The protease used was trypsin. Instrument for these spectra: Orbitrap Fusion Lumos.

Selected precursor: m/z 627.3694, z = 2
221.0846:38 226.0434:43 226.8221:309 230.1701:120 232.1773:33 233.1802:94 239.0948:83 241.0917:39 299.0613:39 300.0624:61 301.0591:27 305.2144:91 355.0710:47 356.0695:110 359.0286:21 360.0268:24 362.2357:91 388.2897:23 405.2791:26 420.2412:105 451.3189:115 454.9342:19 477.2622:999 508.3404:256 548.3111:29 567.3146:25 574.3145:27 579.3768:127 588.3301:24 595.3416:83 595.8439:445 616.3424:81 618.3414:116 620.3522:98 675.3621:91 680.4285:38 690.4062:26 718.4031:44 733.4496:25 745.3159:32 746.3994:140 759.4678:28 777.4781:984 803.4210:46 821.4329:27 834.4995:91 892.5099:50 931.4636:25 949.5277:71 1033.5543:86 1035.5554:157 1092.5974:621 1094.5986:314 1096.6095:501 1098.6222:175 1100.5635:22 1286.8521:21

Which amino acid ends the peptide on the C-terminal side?
K, that is, lysine.

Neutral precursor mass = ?
By the relation M = (m/z − 1.00728) × 2, M is 1252.724 Da.

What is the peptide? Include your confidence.
[+304.2071]-GDPTAGK[+304.2071]
Posterior probability: 99%

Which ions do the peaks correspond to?
477.26 is b2, 777.48 is y5, 508.34 is y2, 746.40 is b5, 579.38 is y3, 451.32 is y1, 362.24 is b1, 305.21 is intact tag, 675.36 is b4, 892.51 is y6, 803.42 is b6, 718.40 is a5, 680.43 is y4, 759.47 is y5-H2O, 574.31 is b3

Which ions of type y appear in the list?
y1, y2, y3, y4, y5 and y6.

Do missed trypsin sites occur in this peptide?
Zero missed sites.

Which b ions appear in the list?
b1, b2, b3, b4, b5 and b6.